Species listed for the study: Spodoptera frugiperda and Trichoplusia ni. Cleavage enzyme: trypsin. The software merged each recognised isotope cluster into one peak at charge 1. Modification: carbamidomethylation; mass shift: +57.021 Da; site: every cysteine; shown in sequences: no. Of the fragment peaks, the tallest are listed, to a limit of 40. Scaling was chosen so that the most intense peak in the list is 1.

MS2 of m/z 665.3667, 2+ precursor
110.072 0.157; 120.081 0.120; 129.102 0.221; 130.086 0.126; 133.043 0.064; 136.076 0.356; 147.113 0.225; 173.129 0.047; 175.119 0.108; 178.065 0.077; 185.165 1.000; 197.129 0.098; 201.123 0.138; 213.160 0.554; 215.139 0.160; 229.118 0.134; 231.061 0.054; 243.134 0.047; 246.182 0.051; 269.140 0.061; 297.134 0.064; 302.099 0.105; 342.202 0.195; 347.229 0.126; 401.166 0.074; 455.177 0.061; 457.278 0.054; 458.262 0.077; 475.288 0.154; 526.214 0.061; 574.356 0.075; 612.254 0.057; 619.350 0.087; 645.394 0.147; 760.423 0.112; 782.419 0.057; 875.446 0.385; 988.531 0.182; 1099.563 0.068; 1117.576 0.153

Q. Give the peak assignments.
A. {"a2+": 185.17, "b2+": 213.16, "y8+": 875.45, "y1+": 147.11, "y1-H2O+": 129.10, "b3+": 342.20, "y9+": 988.53, "internal-EL-CO": 215.14, "y4+": 475.29, "y10+": 1117.58, "y6+": 645.39, "internal-TV": 201.12, "internal-VE": 229.12, "y3+": 347.23, "y1-NH3+": 130.09, "y7+": 760.42, "internal-N[+0.9840]DA": 302.10, "y4-NH3+": 458.26, "y5+": 574.36, "internal-N[+0.9840]DAV": 401.17, "y10-H2O+": 1099.56, "y4-H2O+": 457.28, "internal-N[+0.9840]D": 231.06, "y2+": 246.18, "internal-EL": 243.13, "internal-TV-CO": 173.13}

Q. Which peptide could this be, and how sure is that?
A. IVELN[+0.9840]DAVQTVK
Chance of being right: 99%

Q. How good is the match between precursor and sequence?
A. With a calculated m/z of 665.3666, the error comes to +0.1 ppm.

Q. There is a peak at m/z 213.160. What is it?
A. m/z 213.160 is b2+: the first 2 residues (IV), charge 1+.

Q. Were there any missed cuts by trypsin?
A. There are none.